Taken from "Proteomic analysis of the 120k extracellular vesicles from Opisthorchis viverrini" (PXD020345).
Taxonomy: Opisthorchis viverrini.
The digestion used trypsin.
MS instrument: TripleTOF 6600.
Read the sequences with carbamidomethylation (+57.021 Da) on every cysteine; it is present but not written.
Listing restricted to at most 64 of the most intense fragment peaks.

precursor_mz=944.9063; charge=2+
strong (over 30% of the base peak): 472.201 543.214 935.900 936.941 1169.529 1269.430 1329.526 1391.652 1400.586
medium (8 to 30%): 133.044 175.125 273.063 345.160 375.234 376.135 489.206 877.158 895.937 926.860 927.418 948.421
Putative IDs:
* QSCLACCENYLDTVR 0.90
Backbone bonds with an ion: 6 of 14
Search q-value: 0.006
Observed mass: 1887.798 Da
Peak annotations:
y_1 175.125
y_3 375.234
y_9 1169.529
y_10 1329.526
y_11 1400.586
b_3 376.135
b_4 489.206
b_4-NH3 472.201
b_5-NH3 543.214
b_10-NH3 1269.430
parent-H2O++ 935.900
int. CLA 345.160
immonium C(cam) 133.044